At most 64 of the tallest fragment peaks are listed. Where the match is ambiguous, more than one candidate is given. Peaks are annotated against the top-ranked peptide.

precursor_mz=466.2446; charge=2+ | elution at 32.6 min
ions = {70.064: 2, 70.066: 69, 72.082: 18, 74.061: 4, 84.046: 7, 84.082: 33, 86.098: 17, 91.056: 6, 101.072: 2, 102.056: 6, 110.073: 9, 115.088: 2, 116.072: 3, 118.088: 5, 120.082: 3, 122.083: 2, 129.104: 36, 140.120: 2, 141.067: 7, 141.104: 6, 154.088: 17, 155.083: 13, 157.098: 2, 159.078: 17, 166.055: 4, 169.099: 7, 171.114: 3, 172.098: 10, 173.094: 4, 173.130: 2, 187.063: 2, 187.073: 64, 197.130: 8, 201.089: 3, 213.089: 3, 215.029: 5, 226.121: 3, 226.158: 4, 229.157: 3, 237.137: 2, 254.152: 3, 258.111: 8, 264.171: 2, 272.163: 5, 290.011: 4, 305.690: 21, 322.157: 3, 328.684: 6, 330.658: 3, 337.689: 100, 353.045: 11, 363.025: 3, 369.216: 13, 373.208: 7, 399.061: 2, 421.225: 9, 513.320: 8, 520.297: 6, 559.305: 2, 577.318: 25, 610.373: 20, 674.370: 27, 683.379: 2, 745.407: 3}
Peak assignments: 166.055 = y1 +M(ox) | 322.157 = y2 +R | 421.225 = y3 +V | 520.297 = y4 +V | 577.318 = y5 +G | 674.370 = y6 +P | 337.689 = y6++ | 745.407 = y7 +A | 373.208 = y7++ | 187.073 = b2 +GE | 258.111 = b3 +A | 513.320 = y5-CH4SO | 610.373 = y6-CH4SO | 305.690 = y6-CH4SO++ | 159.078 = a2 | 129.104 = internal GV-CO | 141.104 = internal AP-CO | 155.083 = internal PG | 157.098 = internal GV | 169.099 = internal AP | 173.094 = internal EA-CO | 201.089 = internal EA | 226.121 = internal APG | 254.152 = internal PGV | 70.064 = imm(P) | 72.082 = imm(V) | 84.046 = imm(E-H2O) | 102.056 = imm(E)
Proposed sequence: GEAPGVVRM(ox)
Certainty: 90%
Modifications: oxidation on M9 | Theoretical neutral mass: 930.4593 Da | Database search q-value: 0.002 | From protein: Ciliogenesis and planar polarity effector 2 (CPLANE2, Q9BU20) | Stretches of unproven order: G1-E2

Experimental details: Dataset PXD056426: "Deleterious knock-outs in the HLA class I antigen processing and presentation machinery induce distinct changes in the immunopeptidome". The sample was taken from Homo sapiens. Recorded for this sample: strain: HAP1; material: cultured cells; extract: HLA class I immunopeptides (W6/32 immunoprecipitation). No digest: the peptides were measured without adding a protease. Spectra were acquired by HCD fragmentation; the instrument was Q Exactive HF.